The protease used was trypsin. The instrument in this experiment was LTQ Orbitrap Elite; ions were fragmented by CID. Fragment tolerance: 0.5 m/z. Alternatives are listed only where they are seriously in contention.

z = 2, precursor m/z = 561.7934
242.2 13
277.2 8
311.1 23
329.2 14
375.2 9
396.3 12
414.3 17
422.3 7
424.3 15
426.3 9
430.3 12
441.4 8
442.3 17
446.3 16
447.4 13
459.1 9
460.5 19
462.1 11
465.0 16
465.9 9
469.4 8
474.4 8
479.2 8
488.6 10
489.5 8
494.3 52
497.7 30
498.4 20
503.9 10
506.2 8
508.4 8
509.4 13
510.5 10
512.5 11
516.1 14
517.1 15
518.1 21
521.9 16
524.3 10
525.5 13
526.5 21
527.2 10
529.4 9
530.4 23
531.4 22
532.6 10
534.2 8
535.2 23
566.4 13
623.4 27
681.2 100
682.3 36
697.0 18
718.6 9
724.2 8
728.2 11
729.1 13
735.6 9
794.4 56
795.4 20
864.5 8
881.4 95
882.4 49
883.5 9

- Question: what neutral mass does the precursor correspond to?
  1121.572 Da [(m/z − 1.00728) × 2].

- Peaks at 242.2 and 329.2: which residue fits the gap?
  The gap equals 87.0 and corresponds to serine (S), which has a residue mass of 87.0.

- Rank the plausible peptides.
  {"AGISLDSNFAK": "firm"}

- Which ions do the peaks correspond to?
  {"b3": 242.2, "b4-H2O": 311.1, "b4": 329.2, "b5-H2O": 424.3, "y8^2": 441.4, "b5": 442.3, "y4": 479.2, "y9^2": 497.7, "y5": 566.4, "y6": 681.2, "y6 13C": 682.3, "y7": 794.4, "y7 13C": 795.4, "y8-NH3": 864.5, "y8": 881.4, "y8 13C": 882.4}

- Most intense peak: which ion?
  You are looking at y6 at m/z 681.2, which corresponds to the last 6 residues (DSNFAK), charge 1+.

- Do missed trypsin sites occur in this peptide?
  No.

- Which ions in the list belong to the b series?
  b3, b4 and b5.

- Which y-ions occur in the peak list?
  y4, y5, y6, y7, y8 and y9.